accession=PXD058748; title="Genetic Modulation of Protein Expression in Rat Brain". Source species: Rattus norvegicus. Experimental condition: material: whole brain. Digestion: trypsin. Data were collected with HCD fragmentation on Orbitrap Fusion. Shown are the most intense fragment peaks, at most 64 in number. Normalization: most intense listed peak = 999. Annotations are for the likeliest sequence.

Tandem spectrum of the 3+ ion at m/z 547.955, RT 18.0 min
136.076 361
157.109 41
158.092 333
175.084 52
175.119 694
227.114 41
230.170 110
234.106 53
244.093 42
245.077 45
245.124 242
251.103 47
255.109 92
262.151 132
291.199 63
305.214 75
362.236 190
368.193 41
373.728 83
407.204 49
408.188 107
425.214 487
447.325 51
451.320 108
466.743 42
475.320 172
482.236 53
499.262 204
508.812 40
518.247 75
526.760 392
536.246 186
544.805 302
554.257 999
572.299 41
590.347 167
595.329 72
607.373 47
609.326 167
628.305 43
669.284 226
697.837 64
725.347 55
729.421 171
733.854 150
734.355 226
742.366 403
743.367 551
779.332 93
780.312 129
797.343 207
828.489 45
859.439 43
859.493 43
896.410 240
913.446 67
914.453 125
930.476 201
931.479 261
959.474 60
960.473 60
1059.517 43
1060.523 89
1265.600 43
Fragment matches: 136.076 Imm-Y, 157.109 y1-H2O, 158.092 y1-NH3, 175.119 y1, 244.093 internal QD, 245.077 internal DE, 245.124 y2-NH3, 251.103 internal YS, 262.151 y2, 305.214 tag ion, 362.236 b1, 373.728 b4 2+, 407.204 y3-H2O, 408.188 y3-NH3, 425.214 y3, 447.325 a2, 475.320 b2, 499.262 internal DRVQ, 518.247 y8-NH3 2+, 526.760 y8 2+, 536.246 y4-H2O, 544.805 b7 2+, 554.257 y4, 590.347 b3, 609.326 b8 2+, 669.284 y5, 729.421 b4-NH3, 779.332 y6-H2O, 780.312 y6-NH3, 797.343 y6, 828.489 b5-NH3, 896.410 y7
ID: [+304.2071]-GLDRVQDEYSR
Assignment confidence: 99%
Modified residues: a TMTpro tag on the N-terminus
Explained intensity: 67%
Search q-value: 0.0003
Protein match: Synaptic vesicle glycoprotein 2A (Sv2a, Q02563)